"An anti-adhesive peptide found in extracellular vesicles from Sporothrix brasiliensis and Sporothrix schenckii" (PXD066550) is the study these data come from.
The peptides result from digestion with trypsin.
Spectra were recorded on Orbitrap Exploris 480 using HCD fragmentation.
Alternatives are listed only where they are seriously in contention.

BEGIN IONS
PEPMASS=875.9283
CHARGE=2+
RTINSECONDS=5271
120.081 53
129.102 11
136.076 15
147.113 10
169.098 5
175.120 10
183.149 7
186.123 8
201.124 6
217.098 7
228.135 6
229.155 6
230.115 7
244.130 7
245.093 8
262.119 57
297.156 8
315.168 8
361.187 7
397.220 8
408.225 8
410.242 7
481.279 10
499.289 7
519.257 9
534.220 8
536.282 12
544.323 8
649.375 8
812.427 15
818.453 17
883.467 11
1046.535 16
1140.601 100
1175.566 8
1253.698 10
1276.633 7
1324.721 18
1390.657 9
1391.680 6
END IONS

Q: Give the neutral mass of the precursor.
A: The m/z less the proton mass (1.00728), all multiplied by 2, is 1749.842 Da.

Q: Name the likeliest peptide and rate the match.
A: FNVNTEYAYIQNFK
How sure: very strong, 99%

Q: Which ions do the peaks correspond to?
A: 147.113 y1, 408.225 y3, 536.282 y4, 649.375 y5, 812.427 y6, 883.467 y7, 1046.535 y8, 1175.566 y9, 1276.633 y10, 1390.657 y11, 262.119 b2, 361.187 b3, 129.102 y1-H2O, 519.257 y4-NH3, 245.093 b2-NH3, 297.156 VNT-H2O internal, 315.168 VNT internal, 120.081 immonium F, 136.076 immonium Y

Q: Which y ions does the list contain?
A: y1, y3, y4, y5, y6, y7, y8, y9, y10 and y11.

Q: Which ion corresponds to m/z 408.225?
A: What appears at m/z 408.225 is y3, namely the last 3 residues (NFK), charge 1+.

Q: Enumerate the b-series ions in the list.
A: b2 and b3.